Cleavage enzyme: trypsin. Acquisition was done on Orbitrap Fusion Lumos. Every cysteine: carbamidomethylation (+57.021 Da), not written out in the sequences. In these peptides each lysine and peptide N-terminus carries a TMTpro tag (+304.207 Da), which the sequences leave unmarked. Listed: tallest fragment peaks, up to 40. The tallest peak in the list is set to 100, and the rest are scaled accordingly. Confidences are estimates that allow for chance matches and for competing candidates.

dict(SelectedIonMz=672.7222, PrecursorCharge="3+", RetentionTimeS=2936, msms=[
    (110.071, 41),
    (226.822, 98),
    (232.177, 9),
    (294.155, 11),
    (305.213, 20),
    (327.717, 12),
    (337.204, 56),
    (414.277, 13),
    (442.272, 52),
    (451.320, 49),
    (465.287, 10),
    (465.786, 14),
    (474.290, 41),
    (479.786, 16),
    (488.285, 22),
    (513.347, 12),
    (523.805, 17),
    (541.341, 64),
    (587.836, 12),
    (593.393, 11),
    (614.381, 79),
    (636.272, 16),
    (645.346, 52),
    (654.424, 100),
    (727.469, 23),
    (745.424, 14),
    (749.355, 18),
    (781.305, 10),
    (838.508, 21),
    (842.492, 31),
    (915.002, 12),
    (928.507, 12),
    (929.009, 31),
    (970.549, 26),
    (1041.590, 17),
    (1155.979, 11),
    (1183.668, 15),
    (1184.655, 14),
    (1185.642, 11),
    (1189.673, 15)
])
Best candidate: HVLPSHAQDIYK - secure, 99%
PTMs: only the fixed ones
Elemental formula: C80[13C]14H148N20[15N]4O24
Calculated mass: 2015.1449 Da
Mass error: -0.1 ppm
Matched intensity: 61%
Backbone bonds with an ion: 10 of 11
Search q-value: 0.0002
Neutral mass: 2015.145 Da
Order not fixed by the main ion series: P4-S5
Explained peaks:
654.424 b3+
614.381 y2+
541.341 b2+
645.346 b9++
442.272 b1+
451.320 y1+
110.071 immonium H
842.492 y4+
970.549 y5+
727.469 y3+
488.285 b6++
838.508 b5+
305.213 tag ion
1041.590 y6+
523.805 b7++
636.272 int(PSHAQD)
414.277 a1+
327.717 b3++
587.836 b8++
513.347 a2+